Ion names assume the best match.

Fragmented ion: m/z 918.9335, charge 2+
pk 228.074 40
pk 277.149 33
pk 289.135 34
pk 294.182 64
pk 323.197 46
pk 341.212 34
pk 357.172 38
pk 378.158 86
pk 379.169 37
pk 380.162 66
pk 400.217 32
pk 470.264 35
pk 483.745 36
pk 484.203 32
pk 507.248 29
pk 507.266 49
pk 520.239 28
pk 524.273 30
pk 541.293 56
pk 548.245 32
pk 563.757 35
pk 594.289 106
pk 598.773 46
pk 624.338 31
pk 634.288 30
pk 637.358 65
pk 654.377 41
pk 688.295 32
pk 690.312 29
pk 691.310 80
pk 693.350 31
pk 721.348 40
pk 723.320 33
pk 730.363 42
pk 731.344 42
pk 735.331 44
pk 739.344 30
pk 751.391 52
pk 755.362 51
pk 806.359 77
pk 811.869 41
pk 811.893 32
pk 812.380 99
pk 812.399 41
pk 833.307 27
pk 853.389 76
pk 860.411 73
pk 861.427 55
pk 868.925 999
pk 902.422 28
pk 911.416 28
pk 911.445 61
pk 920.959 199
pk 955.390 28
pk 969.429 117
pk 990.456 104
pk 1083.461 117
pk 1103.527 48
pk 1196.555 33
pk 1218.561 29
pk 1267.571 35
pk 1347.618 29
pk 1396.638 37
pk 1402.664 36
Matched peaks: y4 507.266, y5 594.289, y6 693.350, y7 853.389, y8 990.456, y9 1103.527, y10 1218.561, y12++ 730.363, y13++ 811.893, y14++ 861.427, y2-H2O 289.135, y12-H2O++ 721.348, b8-H2O++ 483.745, b9-H2O++ 563.757, y13++ 13C 812.399
Proposed peptide: DVYLQDIHC[Carbamidomethyl]VSSLC[Carbamidomethyl]K (prob. 99%)
Chemical formula: C78H125N21O26S2
Error: -1.2 ppm
From protein: Rho GTPase-activating protein 30 (ARHGAP30, Q7Z6I6)
Location: 81-95
Measured neutral mass: 1835.852 Da
Stretches of unproven order: L4-Q5, S12-K15

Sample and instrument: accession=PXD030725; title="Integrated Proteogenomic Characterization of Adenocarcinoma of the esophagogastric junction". The material is from Homo sapiens. Sample conditions: material: esophagogastric junction tissue. The digestion used trypsin. Instrument for these spectra: autoflex.